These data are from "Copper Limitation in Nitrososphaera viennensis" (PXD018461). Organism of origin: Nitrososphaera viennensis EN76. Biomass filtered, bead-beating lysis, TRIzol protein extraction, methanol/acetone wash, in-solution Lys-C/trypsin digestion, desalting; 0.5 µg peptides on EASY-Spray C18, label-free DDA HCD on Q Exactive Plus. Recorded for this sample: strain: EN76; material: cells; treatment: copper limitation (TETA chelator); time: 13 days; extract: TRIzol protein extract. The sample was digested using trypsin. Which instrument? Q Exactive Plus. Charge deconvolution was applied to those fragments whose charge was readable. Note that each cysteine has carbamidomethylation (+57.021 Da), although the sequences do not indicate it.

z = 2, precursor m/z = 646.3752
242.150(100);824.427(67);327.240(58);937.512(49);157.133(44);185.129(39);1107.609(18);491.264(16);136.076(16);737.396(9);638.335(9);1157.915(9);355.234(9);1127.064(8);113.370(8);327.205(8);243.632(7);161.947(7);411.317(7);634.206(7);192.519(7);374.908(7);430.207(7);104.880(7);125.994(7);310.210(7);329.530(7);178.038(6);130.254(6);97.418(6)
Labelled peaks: {"a2+": 157.133, "b2+": 185.129, "b3+": 242.150, "a4+": 327.240, "b4+": 355.234, "y5+": 491.264, "y6+": 638.335, "y7+": 737.396, "y8+": 824.427, "y9+": 937.512, "y11+": 1107.609}
Interpretation: LAGLLSVFGGMVK (confident)
Mods: none; Formula: C60H102N14O15S; Mass error: -0.9 ppm; Explained intensity: 74%; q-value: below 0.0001; Protein match: Putative polyketide cyclase/dehydrase (NVIE_011330, A0A060HFH4)